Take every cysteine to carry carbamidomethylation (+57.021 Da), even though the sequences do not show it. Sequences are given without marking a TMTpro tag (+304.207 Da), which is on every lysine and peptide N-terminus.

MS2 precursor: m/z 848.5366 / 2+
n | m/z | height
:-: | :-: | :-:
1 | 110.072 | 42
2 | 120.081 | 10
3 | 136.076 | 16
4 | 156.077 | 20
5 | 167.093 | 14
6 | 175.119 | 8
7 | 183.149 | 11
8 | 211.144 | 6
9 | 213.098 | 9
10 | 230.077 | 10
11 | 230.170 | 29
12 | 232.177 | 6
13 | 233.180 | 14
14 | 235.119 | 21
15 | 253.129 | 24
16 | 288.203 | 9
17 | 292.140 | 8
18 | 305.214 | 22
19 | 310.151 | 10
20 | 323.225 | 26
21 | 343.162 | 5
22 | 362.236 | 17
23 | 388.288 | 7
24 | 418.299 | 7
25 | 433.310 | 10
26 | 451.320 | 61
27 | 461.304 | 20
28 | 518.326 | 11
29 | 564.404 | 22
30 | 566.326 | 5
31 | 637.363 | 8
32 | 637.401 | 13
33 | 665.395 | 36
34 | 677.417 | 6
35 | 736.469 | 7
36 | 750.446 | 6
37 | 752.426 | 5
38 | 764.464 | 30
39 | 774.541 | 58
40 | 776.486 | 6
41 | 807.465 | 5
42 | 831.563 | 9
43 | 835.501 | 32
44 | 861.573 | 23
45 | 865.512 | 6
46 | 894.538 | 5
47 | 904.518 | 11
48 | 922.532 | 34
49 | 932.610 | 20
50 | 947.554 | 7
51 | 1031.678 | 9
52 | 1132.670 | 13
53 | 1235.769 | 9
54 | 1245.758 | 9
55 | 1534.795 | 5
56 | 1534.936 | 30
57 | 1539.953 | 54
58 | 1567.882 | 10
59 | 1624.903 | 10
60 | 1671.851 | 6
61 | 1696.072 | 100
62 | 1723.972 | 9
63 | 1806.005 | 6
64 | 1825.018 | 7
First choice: GVGFVASPLLK (confidence 99%)
Chemical formula: C68[13C]14H136N14[15N]4O19
Error: +0.4 ppm
Share of listed intensity explained: 55%
Bonds covered: 9 of 10
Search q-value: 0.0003
From protein: Arylsulfatase B (ARSB, A0A9F2WAT1)
Taxon: Python bivittatus
Assignments: 451.320: y1; 564.404: y2; 774.541: y4; 861.573: y5; 932.610: y6; 1031.678: y7; 1235.769: y9; 362.236: b1; 461.304: b2; 518.326: b3; 665.395: b4; 764.464: b5; 835.501: b6; 922.532: b7; 1132.670: b9; 1245.758: b10; 904.518: b7-H2O; 433.310: a2; 637.401: a4; 736.469: a5; 894.538: a7; 1696.072: prec; 183.149: int(PL-CO); 211.144: int(PL); 120.081: imm. F; 305.214: whole tag

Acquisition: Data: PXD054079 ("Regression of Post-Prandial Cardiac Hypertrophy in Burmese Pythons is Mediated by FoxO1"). The sample originates from Python bivittatus. The sample: material: heart ventricle tissue; mixed: pooled feeding timepoints (TMT multiplex). enzyme=trypsin. Analysis was carried out on Q Exactive HF-X. Note that fragments of known charge are reported as if singly charged.